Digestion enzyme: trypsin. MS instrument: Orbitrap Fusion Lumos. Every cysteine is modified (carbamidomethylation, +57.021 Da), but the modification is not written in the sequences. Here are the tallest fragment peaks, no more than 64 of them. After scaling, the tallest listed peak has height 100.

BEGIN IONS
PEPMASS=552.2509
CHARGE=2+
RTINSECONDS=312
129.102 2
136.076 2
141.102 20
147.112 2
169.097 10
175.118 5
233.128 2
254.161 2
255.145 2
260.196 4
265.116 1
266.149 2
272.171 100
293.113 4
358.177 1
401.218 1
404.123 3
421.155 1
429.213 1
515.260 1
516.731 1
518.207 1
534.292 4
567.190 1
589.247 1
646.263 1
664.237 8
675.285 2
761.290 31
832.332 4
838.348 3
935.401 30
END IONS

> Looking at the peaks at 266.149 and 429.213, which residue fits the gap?
Gap 163.064: tyrosine (Y), residue mass 163.063.

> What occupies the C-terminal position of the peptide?
Arginine [R].

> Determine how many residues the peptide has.
Length: 10 residues.

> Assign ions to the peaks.
175.118 y1 +R
272.171 y2 +P
515.260 y5 +GAD
675.285 y6 +C
838.348 y7 +Y
935.401 y8 +P
516.731 y9++ +P
169.097 b2 +AP
266.149 b3 +P
429.213 b4 +Y
589.247 b5 +C
646.263 b6 +G
832.332 b8 +AD
254.161 y2-H2O
255.145 y2-NH3
141.102 a2
401.218 a4
358.177 int PPY
404.123 int CGAD
421.155 int PYC
518.207 int PPYC
664.237 int PYCGAD
136.076 imm Y

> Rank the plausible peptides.
1) APPYCGADPR (99%)

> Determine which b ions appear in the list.
b2, b3, b4, b5, b6 and b8.